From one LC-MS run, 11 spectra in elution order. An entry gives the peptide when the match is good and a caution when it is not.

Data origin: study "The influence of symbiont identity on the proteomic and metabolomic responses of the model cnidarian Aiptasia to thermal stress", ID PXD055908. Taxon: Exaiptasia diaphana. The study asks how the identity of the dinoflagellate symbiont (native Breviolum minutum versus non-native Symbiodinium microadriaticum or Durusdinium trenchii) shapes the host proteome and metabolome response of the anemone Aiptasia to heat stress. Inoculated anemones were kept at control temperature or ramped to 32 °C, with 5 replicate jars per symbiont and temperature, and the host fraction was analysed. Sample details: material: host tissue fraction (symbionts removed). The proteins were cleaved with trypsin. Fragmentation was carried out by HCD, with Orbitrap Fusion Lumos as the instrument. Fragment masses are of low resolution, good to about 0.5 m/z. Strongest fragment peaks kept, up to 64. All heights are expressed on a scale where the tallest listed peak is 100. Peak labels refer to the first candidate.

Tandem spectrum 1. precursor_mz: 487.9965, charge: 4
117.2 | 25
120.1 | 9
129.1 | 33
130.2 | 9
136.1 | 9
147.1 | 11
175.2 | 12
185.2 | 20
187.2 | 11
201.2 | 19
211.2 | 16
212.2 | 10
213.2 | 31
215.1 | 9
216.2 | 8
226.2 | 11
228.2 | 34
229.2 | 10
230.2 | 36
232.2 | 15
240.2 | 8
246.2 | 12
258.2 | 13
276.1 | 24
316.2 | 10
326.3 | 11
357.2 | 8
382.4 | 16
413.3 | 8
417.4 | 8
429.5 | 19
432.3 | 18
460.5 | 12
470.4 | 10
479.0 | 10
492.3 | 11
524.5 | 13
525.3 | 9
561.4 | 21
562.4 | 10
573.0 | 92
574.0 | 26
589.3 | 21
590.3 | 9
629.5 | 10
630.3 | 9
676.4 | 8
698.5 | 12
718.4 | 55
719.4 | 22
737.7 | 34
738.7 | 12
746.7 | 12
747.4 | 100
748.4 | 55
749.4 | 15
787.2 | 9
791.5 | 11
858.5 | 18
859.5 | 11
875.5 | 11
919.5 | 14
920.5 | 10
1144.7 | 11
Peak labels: 175.2 is y1 +R, 676.4 is y5, 791.5 is y6 +D, 919.5 is y7 +K, 460.5 is y7++, 524.5 is y8++ +K, 1144.7 is y9 +P, 573.0 is y9++, 382.4 is y9+++, 629.5 is y10++ +I, 737.7 is y12++ +DT, 787.2 is y13++ or b7-NH3, 920.5 is y7 iso1
Plausible peptides:
* TNC[Carbamidomethyl]VDTIPKKDC[Carbamidomethyl]EVLR with an M+1 precursor, probability 0.99

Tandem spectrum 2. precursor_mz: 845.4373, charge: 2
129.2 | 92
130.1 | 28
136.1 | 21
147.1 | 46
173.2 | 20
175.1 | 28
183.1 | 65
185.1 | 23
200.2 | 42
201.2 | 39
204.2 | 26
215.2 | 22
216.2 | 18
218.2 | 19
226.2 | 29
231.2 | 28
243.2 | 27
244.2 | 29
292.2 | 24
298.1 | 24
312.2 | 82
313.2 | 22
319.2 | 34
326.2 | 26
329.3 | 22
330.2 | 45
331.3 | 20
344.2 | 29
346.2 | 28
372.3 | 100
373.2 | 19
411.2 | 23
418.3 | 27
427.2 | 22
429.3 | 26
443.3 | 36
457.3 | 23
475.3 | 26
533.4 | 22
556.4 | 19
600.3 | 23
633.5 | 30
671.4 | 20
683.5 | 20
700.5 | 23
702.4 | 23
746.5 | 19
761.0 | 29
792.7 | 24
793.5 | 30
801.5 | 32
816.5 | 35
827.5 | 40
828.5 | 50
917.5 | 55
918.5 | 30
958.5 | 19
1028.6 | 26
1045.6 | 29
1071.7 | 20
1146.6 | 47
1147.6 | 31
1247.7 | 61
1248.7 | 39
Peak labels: 147.1 is y1 +K, 218.2 is y2 +A, 346.2 is y3 +Q, 475.3 is y4 +Q[Deamidated], 702.4 is y6 +NL, 816.5 is y7 +N, 917.5 is y8 +T, 1045.6 is y9 +Q, 1146.6 is y10 +T, 1247.7 is y11 +T, 330.2 is b3 +VTE, 443.3 is b4 +L, 129.2 is y1-H2O, 200.2 is y2-H2O, 329.3 is y3-NH3, 457.3 is y4-H2O, 183.1 is b2-H2O, 312.2 is b3-H2O, 173.2 is a2, 918.5 is y8 iso1, 1147.6 is y10 iso1, 1248.7 is y11 iso1
Plausible peptides:
* VTELTTQTNNLQ[Deamidated]QAK, probability 0.80
* VTELTTQTNNLQQ[Deamidated]AK, probability 0.10
* VTELTTQTNN[Deamidated]LQQAK, probability 0.05
The fragments leave the site open.

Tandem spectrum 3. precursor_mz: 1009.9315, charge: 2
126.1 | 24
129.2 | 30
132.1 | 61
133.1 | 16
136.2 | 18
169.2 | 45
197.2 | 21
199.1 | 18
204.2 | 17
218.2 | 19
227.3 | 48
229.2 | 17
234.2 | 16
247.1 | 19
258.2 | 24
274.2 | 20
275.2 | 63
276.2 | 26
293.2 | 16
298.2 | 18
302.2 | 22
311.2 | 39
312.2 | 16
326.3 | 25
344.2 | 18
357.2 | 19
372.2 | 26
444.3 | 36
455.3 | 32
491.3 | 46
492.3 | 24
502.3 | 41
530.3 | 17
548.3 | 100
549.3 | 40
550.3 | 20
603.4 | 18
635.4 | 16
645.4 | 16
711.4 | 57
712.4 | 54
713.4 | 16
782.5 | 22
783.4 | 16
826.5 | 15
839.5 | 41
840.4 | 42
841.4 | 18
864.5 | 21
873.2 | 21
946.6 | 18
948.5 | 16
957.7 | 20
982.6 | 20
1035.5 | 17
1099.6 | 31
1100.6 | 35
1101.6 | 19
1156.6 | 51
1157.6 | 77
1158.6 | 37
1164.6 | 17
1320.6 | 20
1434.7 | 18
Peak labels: 234.2 is y2 +SK, 491.3 is y4 +PC[Carbamidomethyl], 548.3 is y5 +G, 711.4 is y6 +Y, 782.5 is y7 +A, 839.5 is y8 +G, 1099.6 is y10 +PY, 1156.6 is y11 +G, 275.2 is b2 +NC[Carbamidomethyl], 372.2 is b3 +P, 129.2 is y1-H2O, 530.3 is y5-H2O, 258.2 is b2-NH3, 247.1 is a2, 344.2 is a3, 136.2 is imm(Y), 549.3 is y5 iso1
Plausible peptides:
* NC[Carbamidomethyl]PVNGGYGPYGAYGPC[Carbamidomethyl]SK with an M+1 precursor, probability 0.99

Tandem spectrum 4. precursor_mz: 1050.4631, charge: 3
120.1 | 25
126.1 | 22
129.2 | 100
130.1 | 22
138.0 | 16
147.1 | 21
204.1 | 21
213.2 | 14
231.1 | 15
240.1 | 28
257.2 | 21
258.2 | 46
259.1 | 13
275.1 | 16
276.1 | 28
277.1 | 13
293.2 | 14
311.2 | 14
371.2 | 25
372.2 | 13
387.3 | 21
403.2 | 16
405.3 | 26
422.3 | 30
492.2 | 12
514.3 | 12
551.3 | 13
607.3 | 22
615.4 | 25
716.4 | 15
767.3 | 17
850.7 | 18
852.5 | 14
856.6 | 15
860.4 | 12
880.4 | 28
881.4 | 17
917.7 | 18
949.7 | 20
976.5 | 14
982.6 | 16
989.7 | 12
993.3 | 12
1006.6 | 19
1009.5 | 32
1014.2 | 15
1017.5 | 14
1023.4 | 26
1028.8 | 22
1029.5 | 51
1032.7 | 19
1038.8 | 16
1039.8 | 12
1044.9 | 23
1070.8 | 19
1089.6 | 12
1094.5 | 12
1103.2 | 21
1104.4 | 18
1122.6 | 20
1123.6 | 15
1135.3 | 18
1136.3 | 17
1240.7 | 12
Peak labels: 147.1 is y1 +K, 275.1 is y2 +Q, 422.3 is y3 +F, 551.3 is y4 +E, 1006.6 is y8, 949.7 is y15++, 1014.2 is y16++ +E, 1070.8 is y17++ +L, 1135.3 is y18++ +E, 405.3 is b3 +KFE, 492.2 is b4 +S, 607.3 is b5 +D, 880.4 is b7 +C[Carbamidomethyl]I, 1009.5 is b8 +E, 1122.6 is b9 +L, 129.2 is y1-H2O, 257.2 is y2-H2O, 387.3 is b3-H2O, 852.5 is a7, 1094.5 is a9, 258.2 is y2-NH3 or b2-H2O, 276.1 is b2 or y4++, 767.3 is b6 or b18+++, 120.1 is imm(F), 881.4 is b7 iso1, 1123.6 is b9 iso1
Plausible peptides:
* KFESDC[Carbamidomethyl]IELENNC[Carbamidomethyl]ENLM[Oxidation]RGNQEFQK with an M+1 precursor, probability 0.98

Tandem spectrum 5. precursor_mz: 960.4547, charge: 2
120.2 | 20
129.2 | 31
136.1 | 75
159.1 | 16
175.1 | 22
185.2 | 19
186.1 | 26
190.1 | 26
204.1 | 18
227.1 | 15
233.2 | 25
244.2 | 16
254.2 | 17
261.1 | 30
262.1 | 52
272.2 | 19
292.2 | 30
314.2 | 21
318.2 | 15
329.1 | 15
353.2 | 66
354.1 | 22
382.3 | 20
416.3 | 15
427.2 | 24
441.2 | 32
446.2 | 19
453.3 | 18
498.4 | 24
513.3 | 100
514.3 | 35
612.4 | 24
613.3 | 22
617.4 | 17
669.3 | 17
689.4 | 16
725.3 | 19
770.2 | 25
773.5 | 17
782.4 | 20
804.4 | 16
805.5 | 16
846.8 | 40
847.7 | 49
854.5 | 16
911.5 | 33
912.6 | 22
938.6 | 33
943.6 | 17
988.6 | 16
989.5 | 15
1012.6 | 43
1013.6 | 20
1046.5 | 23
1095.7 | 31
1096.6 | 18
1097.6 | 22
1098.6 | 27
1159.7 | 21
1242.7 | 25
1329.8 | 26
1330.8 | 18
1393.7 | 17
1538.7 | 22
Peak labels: 175.1 is y1 +R, 272.2 is y2 +P, 329.1 is y3 +G, 416.3 is y4 +S, 513.3 is y5 +P, 612.4 is y6 +V, 854.5 is y8 +EI, 911.5 is y9 +G, 1012.6 is y10 +T, 1159.7 is y11 +M[Oxidation], 1393.7 is y13 +SF, 129.2 is b2 +AG, 292.2 is b3 +Y, 613.3 is b6 +YAS, 254.2 is y2-H2O, 427.2 is a4, 120.2 is imm(F), 136.1 is imm(Y), 514.3 is y5 iso1, 912.6 is y9 iso1, 1013.6 is y10 iso1
Plausible peptides:
* AGYYASFM[Oxidation]TGEIVPSGPR with an M+1 precursor, probability 0.99

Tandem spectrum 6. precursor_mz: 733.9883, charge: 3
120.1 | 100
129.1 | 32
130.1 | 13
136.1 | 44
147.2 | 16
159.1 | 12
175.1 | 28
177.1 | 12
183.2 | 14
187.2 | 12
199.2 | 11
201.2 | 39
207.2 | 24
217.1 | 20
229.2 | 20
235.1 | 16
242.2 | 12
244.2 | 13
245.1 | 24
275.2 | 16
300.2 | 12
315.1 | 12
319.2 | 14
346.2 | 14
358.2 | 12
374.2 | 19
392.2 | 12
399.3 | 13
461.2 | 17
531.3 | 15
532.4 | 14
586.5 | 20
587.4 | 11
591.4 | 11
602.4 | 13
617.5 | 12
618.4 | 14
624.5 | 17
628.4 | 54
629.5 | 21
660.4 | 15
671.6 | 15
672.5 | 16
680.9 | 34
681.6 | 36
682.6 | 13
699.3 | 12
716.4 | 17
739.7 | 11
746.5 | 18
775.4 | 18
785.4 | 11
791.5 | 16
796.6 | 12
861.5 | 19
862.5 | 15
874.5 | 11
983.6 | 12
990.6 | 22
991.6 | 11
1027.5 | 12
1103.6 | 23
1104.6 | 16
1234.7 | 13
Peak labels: 147.2 is y1 +K, 275.2 is y2 +K, 586.5 is y5 +PVD, 746.5 is y6 +C[Carbamidomethyl], 861.5 is y7 +D, 990.6 is y8 +E, 1103.6 is y9 +L, 1234.7 is y10 +M, 796.6 is y13++ +IDE, 235.1 is b2 +FS, 129.1 is y1-H2O, 346.2 is b3-H2O, 461.2 is b4-H2O, 207.2 is a2, 120.1 is imm(F), 991.6 is y8 iso1, 1104.6 is y9 iso1
Plausible peptides:
* FSEDEIDEMLEDC[Carbamidomethyl]PVDKK with an M+1 precursor, probability 0.99

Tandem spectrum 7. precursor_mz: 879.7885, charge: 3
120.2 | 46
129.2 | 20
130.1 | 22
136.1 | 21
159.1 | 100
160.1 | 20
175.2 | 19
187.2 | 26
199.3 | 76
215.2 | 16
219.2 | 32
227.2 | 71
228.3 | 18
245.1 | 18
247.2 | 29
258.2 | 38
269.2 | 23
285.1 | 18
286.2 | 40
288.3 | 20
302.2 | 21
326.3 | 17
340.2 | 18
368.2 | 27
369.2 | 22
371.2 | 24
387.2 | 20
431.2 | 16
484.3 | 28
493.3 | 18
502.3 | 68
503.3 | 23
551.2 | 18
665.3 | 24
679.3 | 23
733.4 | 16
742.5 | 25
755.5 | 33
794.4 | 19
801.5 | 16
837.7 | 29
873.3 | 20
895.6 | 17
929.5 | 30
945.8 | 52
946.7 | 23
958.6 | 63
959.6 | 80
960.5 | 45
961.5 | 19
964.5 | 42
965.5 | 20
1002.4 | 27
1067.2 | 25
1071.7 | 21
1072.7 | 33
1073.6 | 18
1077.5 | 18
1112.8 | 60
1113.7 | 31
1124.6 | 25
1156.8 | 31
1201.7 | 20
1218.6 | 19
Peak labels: 551.2 is y4, 679.3 is y5 +K, 340.2 is y5++, 794.4 is y6 +D, 964.5 is y8 +GL, 1077.5 is y9 +I, 1112.8 is y20++, 227.2 is b2 +IL, 326.3 is b3 +V, 129.2 is y1-H2O, 199.3 is a2, 120.2 is imm(F), 965.5 is y8 iso1
Plausible peptides:
* ILVSPGNVIEFTSTTIGLDKDC[Carbamidomethyl]EK with an M+1 precursor, probability 0.90

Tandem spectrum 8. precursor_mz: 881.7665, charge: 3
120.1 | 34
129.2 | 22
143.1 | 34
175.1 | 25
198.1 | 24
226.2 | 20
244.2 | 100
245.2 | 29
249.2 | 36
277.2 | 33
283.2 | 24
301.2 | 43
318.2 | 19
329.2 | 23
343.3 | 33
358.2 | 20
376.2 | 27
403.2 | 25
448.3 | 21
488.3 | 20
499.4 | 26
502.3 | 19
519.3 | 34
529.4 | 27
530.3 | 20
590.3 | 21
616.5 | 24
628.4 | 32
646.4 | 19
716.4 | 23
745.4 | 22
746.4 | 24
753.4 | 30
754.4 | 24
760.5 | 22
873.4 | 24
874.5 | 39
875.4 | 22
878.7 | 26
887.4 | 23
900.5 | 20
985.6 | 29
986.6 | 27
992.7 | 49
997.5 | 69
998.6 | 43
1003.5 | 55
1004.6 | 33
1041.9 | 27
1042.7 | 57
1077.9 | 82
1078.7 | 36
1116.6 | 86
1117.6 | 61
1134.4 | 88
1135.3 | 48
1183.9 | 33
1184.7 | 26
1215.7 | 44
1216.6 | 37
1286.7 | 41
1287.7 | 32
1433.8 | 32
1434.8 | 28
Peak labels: 175.1 is y1 +R, 519.3 is y4 +SAW, 590.3 is y5 +A, 753.4 is y6 +Y, 900.5 is y7 +F, 997.5 is y8 +P, 499.4 is y8++, 628.4 is y10++ +EE, 878.7 is y14++, 992.7 is y16++ +LD, 1041.9 is y17++ +V, 1077.9 is y18++ +A, 1134.4 is y19++ +L, 1183.9 is y20++ +V, 277.2 is b2 +EF, 376.2 is b3 +V, 887.4 is b8, 1286.7 is b11 +RQD, 343.3 is y2-H2O, 502.3 is y4-NH3, 358.2 is b3-H2O, 249.2 is a2, 120.1 is imm(F), 998.6 is y8 iso1, 1287.7 is b11 iso1
Plausible peptides:
* EFVLAVLDRQDTEEPFYASAWR with an M+1 precursor, probability 0.98

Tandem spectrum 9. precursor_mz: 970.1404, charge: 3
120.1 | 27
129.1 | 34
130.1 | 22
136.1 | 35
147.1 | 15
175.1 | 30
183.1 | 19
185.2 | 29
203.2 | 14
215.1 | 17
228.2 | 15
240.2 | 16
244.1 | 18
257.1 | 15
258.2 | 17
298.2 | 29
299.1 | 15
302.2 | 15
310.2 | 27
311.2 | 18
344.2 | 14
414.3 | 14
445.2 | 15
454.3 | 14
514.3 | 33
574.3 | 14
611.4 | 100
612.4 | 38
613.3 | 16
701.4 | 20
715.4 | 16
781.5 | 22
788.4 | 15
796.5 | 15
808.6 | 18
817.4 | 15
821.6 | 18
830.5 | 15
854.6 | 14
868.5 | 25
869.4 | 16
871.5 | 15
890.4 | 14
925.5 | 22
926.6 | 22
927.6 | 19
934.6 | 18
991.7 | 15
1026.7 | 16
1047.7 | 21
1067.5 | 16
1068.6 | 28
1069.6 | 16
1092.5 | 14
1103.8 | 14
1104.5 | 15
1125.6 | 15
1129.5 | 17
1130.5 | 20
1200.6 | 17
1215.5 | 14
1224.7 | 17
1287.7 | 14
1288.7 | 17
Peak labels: 147.1 is y1 +K, 310.2 is y2 +Y, 514.3 is y4 +GF, 611.4 is y5 +P, 781.5 is y7 +GL, 868.5 is y8 +S, 1129.5 is y10 +C[Carbamidomethyl]T, 1200.6 is y11 +A, 1287.7 is y12 +S, 808.6 is y15++ +KEA, 1047.7 is y19++, 203.2 is b2 +TT, 445.2 is b4 +LE, 701.4 is b6 +QQ, 854.6 is b15++, 1092.5 is b20++, 129.1 is y1-H2O, 185.2 is b2-H2O, 298.2 is b3-H2O, 796.5 is b7-H2O, 175.1 is a2, 120.1 is imm(F), 136.1 is imm(Y), 612.4 is y5 iso1, 869.4 is y8 iso1
Plausible peptides:
* TTLEQQLLDSYKEASAC[Carbamidomethyl]TSGLPGFYK with an M+1 precursor, probability 0.99

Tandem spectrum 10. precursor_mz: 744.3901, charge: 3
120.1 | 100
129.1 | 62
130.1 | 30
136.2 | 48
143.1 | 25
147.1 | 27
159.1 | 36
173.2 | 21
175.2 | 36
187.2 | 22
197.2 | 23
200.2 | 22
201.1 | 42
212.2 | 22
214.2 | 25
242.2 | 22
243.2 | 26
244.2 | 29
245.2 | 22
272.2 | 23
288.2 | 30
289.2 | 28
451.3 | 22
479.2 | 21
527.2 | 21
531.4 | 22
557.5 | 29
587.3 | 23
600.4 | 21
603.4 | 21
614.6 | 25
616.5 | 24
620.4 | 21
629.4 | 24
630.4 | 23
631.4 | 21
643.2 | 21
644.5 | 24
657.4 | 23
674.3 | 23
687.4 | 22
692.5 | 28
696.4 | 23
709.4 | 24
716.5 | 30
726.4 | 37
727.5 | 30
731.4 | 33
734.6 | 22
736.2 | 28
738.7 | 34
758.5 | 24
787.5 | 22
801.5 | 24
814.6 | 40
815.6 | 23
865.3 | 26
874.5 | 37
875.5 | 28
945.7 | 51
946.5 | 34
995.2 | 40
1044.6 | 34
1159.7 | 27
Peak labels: 175.2 is y1 +R, 587.3 is y5, 716.5 is y6 +E, 787.5 is y7 +A, 874.5 is y8 +S, 1044.6 is y10 +VA, 1159.7 is y11 +D, 644.5 is y12++ +K, 995.2 is y19++, 242.2 is b2 +QL, 643.2 is b12++, 214.2 is a2, 731.4 is a7, 945.7 is y18++ or y9
Plausible peptides:
* QLVSSDELAKDVASAEALIDR with an M+1 precursor, probability 0.99

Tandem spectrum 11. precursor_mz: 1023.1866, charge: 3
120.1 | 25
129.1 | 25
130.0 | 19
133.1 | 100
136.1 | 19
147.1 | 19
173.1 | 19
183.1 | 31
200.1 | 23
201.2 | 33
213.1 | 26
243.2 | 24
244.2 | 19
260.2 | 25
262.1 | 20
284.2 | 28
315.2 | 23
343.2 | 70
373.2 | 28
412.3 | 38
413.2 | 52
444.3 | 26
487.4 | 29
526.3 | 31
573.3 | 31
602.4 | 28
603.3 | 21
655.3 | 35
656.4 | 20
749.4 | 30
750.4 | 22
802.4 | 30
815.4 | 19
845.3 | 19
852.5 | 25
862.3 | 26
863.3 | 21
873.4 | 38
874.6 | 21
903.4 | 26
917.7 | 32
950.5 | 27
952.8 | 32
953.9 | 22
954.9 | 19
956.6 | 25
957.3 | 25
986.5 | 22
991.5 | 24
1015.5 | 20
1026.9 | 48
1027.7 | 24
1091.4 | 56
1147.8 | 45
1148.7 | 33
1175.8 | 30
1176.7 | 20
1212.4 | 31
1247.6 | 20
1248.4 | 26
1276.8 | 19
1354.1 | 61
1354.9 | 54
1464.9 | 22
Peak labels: 147.1 is y1 +K, 260.2 is y2 +I, 487.4 is y4 +QV, 602.4 is y5 +D, 749.4 is y6 +F, 1175.8 is y10, 1276.8 is y11 +T, 1464.9 is y13 +ST, 917.7 is y16++ +IQQ, 952.8 is y17++ +A, 1026.9 is y18++ +F, 1091.4 is y19++ +E, 1147.8 is y20++ +L, 1212.4 is y21++ +E, 1247.6 is y22++ +A, 1354.1 is y24++ +PD, 956.6 is y25+++ +C[Carbamidomethyl], 201.2 is b2 +VT, 573.3 is b5 +C[Carbamidomethyl]PD, 1015.5 is b9, 129.1 is y1-H2O, 243.2 is y2-NH3, 183.1 is b2-H2O, 343.2 is b3-H2O, 173.1 is a2, 120.1 is imm(F), 1176.7 is y10 iso1
Plausible peptides:
* VTC[Carbamidomethyl]PDAELEFAIQQSTTGKQLFDQVIK with an M+1 precursor, probability 0.99